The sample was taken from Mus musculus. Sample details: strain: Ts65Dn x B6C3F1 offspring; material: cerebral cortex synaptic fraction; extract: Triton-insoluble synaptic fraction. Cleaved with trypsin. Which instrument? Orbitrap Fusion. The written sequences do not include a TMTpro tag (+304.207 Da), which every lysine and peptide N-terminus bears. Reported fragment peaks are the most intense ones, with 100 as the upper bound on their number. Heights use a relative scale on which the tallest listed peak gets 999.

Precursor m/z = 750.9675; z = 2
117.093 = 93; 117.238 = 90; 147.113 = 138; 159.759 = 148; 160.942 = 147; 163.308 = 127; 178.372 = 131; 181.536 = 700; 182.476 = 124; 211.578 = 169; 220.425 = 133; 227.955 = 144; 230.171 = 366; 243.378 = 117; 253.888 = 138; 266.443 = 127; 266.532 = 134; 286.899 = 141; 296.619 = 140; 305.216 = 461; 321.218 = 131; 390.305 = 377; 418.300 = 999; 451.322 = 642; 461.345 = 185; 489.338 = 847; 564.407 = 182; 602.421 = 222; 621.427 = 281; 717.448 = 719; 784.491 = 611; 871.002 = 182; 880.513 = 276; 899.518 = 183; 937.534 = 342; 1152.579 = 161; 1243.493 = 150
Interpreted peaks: 451.322 = y1 +K; 564.407 = y2 +I; 621.427 = y3 +G; 784.491 = y4 +Y; 899.518 = y5 +D; 418.300 = b1 +L; 489.338 = b2 +A; 602.421 = b3 +I; 717.448 = b4 +D; 880.513 = b5 +Y; 937.534 = b6 +G; 390.305 = a1; 461.345 = a2; 305.216 = tag ion
Peptide matches:
  LAIDYGIK | 65%
  LALDYGIK | 30%
Mass alone cannot separate the I and L versions.